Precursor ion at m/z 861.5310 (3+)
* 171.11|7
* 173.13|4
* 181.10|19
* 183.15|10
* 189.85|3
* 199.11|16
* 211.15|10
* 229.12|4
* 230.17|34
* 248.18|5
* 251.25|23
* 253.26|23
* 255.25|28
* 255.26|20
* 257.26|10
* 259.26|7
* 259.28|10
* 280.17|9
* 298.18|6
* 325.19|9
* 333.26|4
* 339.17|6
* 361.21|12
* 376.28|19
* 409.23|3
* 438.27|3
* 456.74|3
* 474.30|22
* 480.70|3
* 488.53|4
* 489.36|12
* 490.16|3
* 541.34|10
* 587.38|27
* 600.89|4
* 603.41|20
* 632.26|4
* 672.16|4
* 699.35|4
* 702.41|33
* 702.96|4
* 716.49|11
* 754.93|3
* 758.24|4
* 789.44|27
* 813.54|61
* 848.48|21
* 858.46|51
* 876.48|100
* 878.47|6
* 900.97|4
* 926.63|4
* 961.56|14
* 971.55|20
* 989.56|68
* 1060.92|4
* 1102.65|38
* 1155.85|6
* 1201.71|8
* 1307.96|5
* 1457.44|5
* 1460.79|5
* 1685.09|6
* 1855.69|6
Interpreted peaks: internal GL at 171.11, internal PT-H2O at 181.10, internal LP-CO at 183.15, internal PT at 199.11, internal LP at 211.15, internal LD at 229.12, tag ion at 230.17, internal VPT-H2O at 280.17, internal VPT at 298.18, internal PLN at 325.19, b1 at 361.21, y1 at 376.28, internal LPLN at 438.27, b2 at 474.30, y2 at 489.36, b3 at 587.38, y3 at 603.41, b4 at 702.41, y4 at 716.49, b5 at 789.44, y5 at 813.54, a6 at 848.48, b6-H2O at 858.46, b6 at 876.48, y6 at 926.63, a7 at 961.56, b7-H2O at 971.55, b7 at 989.56, b8 at 1102.65, b9 at 1201.71
Interpretation: (+229.16)-MLLDSSIIVPTVTGLPLNLK(+229.16) 0.99
Modifications: a TMT 6/10/11-plex tag on the N-terminus and a TMT 6/10/11-plex tag on K20
Calculated mass: 2581.5534 Da
Error: +6.9 ppm
Intensity explained: 74%
Cleavages seen: 15 of 19
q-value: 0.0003
Protein: Vitellogenin domain-containing protein (MGAL_10B068583, A0A8B6DJL7)
Species: Mytilus galloprovincialis
Observed mass: 2581.571 Da
Residues whose order the peaks leave open: P10-G14

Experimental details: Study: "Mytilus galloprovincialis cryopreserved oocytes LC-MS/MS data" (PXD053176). Sample: Mytilus galloprovincialis. Proteolysis: trypsin. Mass spectrometer used: LTQ Orbitrap Elite.